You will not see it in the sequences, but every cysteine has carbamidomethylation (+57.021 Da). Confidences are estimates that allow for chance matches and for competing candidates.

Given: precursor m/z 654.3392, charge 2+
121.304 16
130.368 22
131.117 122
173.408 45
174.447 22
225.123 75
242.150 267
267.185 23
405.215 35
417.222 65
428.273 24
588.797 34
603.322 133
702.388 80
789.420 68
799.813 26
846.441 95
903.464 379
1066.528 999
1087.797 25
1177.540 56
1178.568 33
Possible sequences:
#1 LQYGGSVSVGNAR, near certain, 99%
Mods: none
Chemical formula: C55H90N18O19
Theoretical neutral mass: 1306.6630 Da
Precursor mass error: +0.7 ppm
Bond coverage: 7 of 12
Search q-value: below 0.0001
Source protein: Triosephosphate isomerase (tpiA, A0A0D8FUA2)
Organism: Ferrimicrobium acidiphilum
Observed mass: 1306.664 Da
Fragment assignments:
121.304 16 unassigned
130.368 22 unassigned
131.117 122 unassigned
173.408 45 unassigned
174.447 22 unassigned
225.123 75 b(2)-NH3+
242.150 267 b(2)+
267.185 23 unassigned
405.215 35 b(3)+
417.222 65 y(4)+
428.273 24 unassigned
588.797 34 y(12)-H2O++
603.322 133 y(6)+
702.388 80 y(7)+
789.420 68 y(8)+
799.813 26 unassigned
846.441 95 y(9)+
903.464 379 y(10)+
1066.528 999 y(11)+
1087.797 25 unassigned
1177.540 56 unassigned
1178.568 33 unassigned

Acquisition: This one is from Ferrimicrobium acidiphilum DSM 19497. The sample: strain: DSM 19497; material: cells. Protein digestion was performed with trypsin. Fragmentation was carried out by HCD, with Orbitrap Fusion as the instrument.